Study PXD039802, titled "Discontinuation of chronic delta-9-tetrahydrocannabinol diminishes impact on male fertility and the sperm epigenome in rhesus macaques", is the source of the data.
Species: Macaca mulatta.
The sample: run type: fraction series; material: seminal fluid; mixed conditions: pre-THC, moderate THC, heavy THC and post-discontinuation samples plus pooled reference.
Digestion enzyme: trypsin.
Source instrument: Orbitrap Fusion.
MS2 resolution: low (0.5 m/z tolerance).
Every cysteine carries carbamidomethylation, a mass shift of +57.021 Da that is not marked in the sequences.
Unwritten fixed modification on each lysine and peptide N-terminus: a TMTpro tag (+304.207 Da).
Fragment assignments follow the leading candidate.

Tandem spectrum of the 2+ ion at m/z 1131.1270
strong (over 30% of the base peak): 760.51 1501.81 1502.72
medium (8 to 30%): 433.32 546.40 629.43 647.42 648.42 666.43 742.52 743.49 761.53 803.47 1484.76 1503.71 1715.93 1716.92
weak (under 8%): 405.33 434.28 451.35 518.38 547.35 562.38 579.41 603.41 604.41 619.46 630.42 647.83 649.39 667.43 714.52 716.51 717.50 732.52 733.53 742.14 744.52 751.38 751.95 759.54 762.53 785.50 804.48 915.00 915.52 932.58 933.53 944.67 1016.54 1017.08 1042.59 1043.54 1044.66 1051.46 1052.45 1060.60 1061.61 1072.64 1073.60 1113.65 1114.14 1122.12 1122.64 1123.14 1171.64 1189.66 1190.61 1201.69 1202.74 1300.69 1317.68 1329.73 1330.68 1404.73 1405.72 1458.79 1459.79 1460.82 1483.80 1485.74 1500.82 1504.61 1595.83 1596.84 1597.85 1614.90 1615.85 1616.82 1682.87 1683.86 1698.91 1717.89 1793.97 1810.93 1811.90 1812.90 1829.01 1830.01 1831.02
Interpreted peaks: 451.35 is y1 | 579.41 is y2 | 666.43 is y3 | 803.47 is y4 | 932.58 is y5 | 1060.60 is y6 | 1189.66 is y7 | 1404.73 is y9 | 1501.81 is y10 | 1614.90 is y11 | 1715.93 is y12 | 1829.01 is y13 | 433.32 is b1 | 546.40 is b2 | 647.42 is b3 | 760.51 is b4 | 1072.64 is b7 | 1201.69 is b8 | 1329.73 is b9 | 1458.79 is b10 | 1595.83 is b11 | 1682.87 is b12 | 1810.93 is b13 | 915.52 is y5-NH3 | 1043.54 is y6-NH3 | 1483.80 is y10-H2O | 1484.76 is y10-NH3 | 1596.84 is y11-H2O | 1811.90 is y13-NH3 | 629.43 is b3-H2O | 742.52 is b4-H2O | 518.38 is a2 | 732.52 is a4 | 547.35 is b2 13C | 667.43 is y3 13C | 761.53 is b4 13C | 804.48 is y4 13C | 933.53 is y5 13C | 1061.61 is y6 13C | 1073.60 is b7 13C | 1190.61 is y7 13C | 1202.74 is b8 13C | 1330.68 is b9 13C | 1405.72 is y9 13C | 1459.79 is b10 13C | 1485.74 is y10-NH3 13C | 1502.72 is y10 13C | 1615.85 is y11 13C | 1716.92 is y12 13C | 1812.90 is y13-NH3 13C
Potential peptides:
1) QITIPSQEQEHSQK 99%
Mods: only the fixed ones
Theoretical neutral mass: 2260.2309 Da
Intensity explained: 80%
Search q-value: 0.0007
Residues the ladder does not order: S6-Q7